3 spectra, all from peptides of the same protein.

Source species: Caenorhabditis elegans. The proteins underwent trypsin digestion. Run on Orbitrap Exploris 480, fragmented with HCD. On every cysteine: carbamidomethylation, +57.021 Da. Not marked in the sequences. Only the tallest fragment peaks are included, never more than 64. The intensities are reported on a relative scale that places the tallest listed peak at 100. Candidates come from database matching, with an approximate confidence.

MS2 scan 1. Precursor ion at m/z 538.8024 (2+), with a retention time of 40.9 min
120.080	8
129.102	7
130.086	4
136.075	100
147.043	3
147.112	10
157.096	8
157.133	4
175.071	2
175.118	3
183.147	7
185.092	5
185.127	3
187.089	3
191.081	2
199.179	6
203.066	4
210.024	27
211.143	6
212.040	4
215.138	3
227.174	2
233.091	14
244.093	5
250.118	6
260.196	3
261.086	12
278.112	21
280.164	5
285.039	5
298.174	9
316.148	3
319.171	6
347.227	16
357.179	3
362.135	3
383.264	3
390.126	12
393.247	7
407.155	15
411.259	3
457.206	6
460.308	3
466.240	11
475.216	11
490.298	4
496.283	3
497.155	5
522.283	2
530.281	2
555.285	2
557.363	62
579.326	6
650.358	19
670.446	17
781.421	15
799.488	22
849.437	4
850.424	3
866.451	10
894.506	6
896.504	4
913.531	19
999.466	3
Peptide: YNELPISIK
Certainty: 99%
Competing matches: none
Peak annotations:
120.080	8	unknown
129.102	7	y1-H2O
130.086	4	y1-NH3
136.075	100	imm. Y
147.043	3	unknown
147.112	10	y1
157.096	8	unknown
157.133	4	unknown
175.071	2	unknown
175.118	3	unknown
183.147	7	LP-CO internal
185.092	5	unknown
185.127	3	unknown
187.089	3	unknown
191.081	2	unknown
199.179	6	unknown
203.066	4	unknown
210.024	27	unknown
211.143	6	LP internal
212.040	4	unknown
215.138	3	unknown
227.174	2	unknown
233.091	14	unknown
244.093	5	NE internal
250.118	6	a2
260.196	3	y2
261.086	12	b2-NH3
278.112	21	b2
280.164	5	PIS-H2O internal
285.039	5	unknown
298.174	9	PIS internal
316.148	3	unknown
319.171	6	unknown
347.227	16	y3
357.179	3	unknown
362.135	3	unknown
383.264	3	unknown
390.126	12	b3-NH3
393.247	7	unknown
407.155	15	b3
411.259	3	LPIS internal
457.206	6	unknown
460.308	3	y4
466.240	11	unknown
475.216	11	unknown
490.298	4	unknown
496.283	3	unknown
497.155	5	unknown
522.283	2	unknown
530.281	2	unknown
555.285	2	unknown
557.363	62	y5
579.326	6	unknown
650.358	19	unknown
670.446	17	y6
781.421	15	unknown
799.488	22	y7
849.437	4	unknown
850.424	3	unknown
866.451	10	unknown
894.506	6	unknown
896.504	4	y8-NH3
913.531	19	y8
999.466	3	unknown

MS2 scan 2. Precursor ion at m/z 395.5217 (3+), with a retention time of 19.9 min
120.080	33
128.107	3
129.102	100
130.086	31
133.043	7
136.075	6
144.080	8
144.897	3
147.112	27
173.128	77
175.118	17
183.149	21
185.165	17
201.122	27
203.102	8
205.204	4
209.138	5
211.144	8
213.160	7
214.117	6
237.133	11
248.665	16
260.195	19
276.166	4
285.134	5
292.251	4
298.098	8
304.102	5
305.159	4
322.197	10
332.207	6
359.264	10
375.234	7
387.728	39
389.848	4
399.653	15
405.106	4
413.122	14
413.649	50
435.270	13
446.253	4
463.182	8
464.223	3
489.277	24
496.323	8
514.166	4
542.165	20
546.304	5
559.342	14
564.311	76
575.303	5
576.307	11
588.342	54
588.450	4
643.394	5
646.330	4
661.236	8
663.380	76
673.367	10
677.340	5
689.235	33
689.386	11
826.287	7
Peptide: HCDEFHVLK
Certainty: 99%
Competing matches: none
Peak annotations:
120.080	33	imm. F
128.107	3	unknown
129.102	100	y1-H2O
130.086	31	y1-NH3
133.043	7	imm. C(cam)
136.075	6	unknown
144.080	8	unknown
144.897	3	unknown
147.112	27	y1
173.128	77	unknown
175.118	17	unknown
183.149	21	unknown
185.165	17	unknown
201.122	27	unknown
203.102	8	unknown
205.204	4	unknown
209.138	5	unknown
211.144	8	unknown
213.160	7	unknown
214.117	6	unknown
237.133	11	unknown
248.665	16	y4++
260.195	19	y2
276.166	4	unknown
285.134	5	unknown
292.251	4	unknown
298.098	8	b2
304.102	5	unknown
305.159	4	unknown
322.197	10	y5++
332.207	6	unknown
359.264	10	y3
375.234	7	unknown
387.728	39	unknown
389.848	4	p-NH3+++
399.653	15	unknown
405.106	4	CDE internal
413.122	14	b3
413.649	50	b6++
435.270	13	unknown
446.253	4	unknown
463.182	8	b7++
464.223	3	unknown
489.277	24	unknown
496.323	8	y4
514.166	4	a4
542.165	20	b4
546.304	5	unknown
559.342	14	unknown
564.311	76	unknown
575.303	5	unknown
576.307	11	unknown
588.342	54	unknown
588.450	4	unknown
643.394	5	y5
646.330	4	unknown
661.236	8	a5
663.380	76	unknown
673.367	10	unknown
677.340	5	unknown
689.235	33	b5
689.386	11	unknown
826.287	7	b6

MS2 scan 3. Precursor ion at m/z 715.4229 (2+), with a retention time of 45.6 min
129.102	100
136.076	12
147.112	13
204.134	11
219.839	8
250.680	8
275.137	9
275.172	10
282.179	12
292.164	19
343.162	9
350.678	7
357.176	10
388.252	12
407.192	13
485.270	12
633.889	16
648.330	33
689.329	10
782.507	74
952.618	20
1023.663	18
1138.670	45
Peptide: YKDAGIPAIILAGK
Certainty: 99%
Competing matches: none
Peak annotations:
129.102	100	y1-H2O
136.076	12	imm. Y
147.112	13	y1
204.134	11	y2
219.839	8	unknown
250.680	8	unknown
275.137	9	b2-NH3
275.172	10	y3
282.179	12	IPA internal
292.164	19	b2
343.162	9	unknown
350.678	7	unknown
357.176	10	DAGI internal
388.252	12	y4
407.192	13	b3
485.270	12	unknown
633.889	16	y13++
648.330	33	b6
689.329	10	unknown
782.507	74	y8
952.618	20	y10
1023.663	18	y11
1138.670	45	y12

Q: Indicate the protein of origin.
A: Cytoplasmic aconitate hydratase (aco-1, Q23500).

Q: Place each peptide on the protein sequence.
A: YNELPISIK (30-38), HCDEFHVLK (47-55), YKDAGIPAIILAGK (757-770).

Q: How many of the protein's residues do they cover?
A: Coverage 4% (32/887 residues).